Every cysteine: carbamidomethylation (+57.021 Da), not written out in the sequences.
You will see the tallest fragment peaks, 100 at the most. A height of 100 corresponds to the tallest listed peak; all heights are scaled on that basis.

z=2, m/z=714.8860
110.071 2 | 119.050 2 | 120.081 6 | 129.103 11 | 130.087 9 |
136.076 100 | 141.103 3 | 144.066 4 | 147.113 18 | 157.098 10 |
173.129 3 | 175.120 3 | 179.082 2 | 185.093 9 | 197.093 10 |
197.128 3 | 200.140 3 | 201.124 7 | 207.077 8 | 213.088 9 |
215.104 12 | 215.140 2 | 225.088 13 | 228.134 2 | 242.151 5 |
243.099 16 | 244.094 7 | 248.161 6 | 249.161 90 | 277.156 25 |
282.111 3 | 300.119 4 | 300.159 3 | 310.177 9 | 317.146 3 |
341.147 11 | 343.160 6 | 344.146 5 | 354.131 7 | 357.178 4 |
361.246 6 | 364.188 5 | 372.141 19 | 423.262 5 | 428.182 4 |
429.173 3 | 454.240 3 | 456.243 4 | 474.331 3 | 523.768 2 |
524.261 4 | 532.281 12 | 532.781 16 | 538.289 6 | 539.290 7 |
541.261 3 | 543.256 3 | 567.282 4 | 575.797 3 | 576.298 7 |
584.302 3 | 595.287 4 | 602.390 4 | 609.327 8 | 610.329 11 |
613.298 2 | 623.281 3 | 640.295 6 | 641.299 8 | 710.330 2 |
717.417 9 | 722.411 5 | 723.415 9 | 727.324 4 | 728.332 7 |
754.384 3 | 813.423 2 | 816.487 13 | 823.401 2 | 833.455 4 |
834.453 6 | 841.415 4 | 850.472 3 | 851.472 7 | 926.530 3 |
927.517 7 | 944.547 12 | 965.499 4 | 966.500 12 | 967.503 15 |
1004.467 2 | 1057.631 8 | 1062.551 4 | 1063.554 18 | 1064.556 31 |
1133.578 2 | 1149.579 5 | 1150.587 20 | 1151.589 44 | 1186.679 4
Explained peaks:
147.113  y1+
248.161  y2+
361.246  y3+
474.331  y4+
602.390  y5+
717.417  y6+
816.487  y7+
944.547  y8+
1057.631  y9+
1186.679  y10+
243.099  b2+
372.141  b3+
129.103  y1-H2O+
130.087  y1-NH3+
926.530  y8-H2O+
927.517  y8-NH3+
225.088  b2-H2O+
354.131  b3-H2O+
144.066  a1+
215.104  a2+
344.146  a3+
Leading candidate: [Acetyl]-EAELQVDQILTK
Reliability: 0.80
Measured neutral mass: 1427.757 Da

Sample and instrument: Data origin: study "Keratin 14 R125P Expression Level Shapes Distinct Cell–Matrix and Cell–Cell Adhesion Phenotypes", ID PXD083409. Origin (species): Homo sapiens. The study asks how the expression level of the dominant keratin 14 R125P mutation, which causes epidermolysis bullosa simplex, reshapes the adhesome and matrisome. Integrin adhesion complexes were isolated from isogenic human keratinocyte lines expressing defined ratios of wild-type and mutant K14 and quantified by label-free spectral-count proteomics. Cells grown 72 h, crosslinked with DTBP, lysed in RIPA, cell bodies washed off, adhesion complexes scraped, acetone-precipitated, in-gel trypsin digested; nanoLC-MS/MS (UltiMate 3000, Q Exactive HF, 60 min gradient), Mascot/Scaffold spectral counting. Recorded for this sample: material: integrin adhesion complexes from keratinocytes; time: 72 h culture; extract: DTBP-crosslinked integrin adhesion complex isolation, in-gel trypsin digestion. Proteolytic enzyme: trypsin. Acquisition instrument: Q Exactive HF.